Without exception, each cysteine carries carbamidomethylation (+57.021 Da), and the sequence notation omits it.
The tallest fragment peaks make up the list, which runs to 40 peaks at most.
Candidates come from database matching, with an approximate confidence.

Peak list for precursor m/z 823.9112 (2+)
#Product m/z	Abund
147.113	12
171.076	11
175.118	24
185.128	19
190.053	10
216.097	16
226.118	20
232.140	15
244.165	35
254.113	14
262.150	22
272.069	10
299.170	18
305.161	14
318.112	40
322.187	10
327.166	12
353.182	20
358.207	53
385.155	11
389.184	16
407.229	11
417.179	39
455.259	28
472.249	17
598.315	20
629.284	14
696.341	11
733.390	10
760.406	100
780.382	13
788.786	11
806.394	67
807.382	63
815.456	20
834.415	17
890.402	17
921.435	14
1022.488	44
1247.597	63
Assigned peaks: {"y1": 147.113, "b2": 185.128, "b3": 299.170, "TPQ internal": 327.166, "y3": 358.207, "y4": 472.249, "PQTSSQ internal": 629.284, "y7": 834.415, "y8": 921.435, "y9": 1022.488, "y11": 1247.597}
Proposed sequence: IANTPQTSSQFNPNK - 99%
Chemical formula: C70H111N21O25; Monoisotopic mass: 1645.8060 Da; Error: +1.1 ppm; Cleavages seen: 9 of 14; Neutral mass: 1645.808 Da

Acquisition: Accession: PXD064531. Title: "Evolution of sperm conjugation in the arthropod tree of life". Proteolytic enzyme: trypsin. The instrument in this experiment was Orbitrap Fusion Lumos.